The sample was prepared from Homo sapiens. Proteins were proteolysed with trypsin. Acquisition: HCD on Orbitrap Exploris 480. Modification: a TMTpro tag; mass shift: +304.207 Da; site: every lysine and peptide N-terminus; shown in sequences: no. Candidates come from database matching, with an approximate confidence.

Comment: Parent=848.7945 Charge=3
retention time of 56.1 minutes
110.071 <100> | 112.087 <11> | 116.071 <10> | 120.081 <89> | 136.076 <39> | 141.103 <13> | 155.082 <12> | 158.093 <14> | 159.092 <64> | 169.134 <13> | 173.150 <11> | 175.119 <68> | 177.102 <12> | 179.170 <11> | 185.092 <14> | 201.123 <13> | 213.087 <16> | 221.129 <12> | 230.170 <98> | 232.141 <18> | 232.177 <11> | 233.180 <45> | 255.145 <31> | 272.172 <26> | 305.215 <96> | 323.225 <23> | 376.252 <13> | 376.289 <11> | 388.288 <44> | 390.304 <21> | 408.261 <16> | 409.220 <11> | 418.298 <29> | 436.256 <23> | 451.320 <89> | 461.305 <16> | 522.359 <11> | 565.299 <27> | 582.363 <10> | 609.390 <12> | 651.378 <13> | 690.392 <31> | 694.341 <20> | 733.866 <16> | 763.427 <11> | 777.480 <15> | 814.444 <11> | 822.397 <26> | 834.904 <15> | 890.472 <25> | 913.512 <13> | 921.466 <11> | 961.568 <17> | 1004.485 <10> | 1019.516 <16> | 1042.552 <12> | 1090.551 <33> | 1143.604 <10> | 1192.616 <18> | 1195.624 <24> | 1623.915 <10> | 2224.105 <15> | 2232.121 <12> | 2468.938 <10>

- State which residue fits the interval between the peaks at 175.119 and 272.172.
  The peaks are 97.053 apart, matching proline (P) with residue mass 97.053.

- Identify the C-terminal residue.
  Arginine (R).

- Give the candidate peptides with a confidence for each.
  MEEQVTKAEAELGTFPR, 0.99

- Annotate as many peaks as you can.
  112.09  imm. R-NH3
120.08  imm. F
158.09  y(1)-NH3
175.12  y(1)
255.15  y(2)-NH3
272.17  y(2)
305.22  intact tag
408.26  a(1)
436.26  b(1)
565.30  b(2)
690.39  y(6)
694.34  b(3)
763.43  b(8) 2+
822.40  b(4)
890.47  y(8)
921.47  b(5)
1019.52  y(9)
1090.55  y(10)
1623.92  y(12)

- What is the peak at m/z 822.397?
  The signal at m/z 822.397 is annotated b(4): the first 4 residues (MEEQ), charge 1+.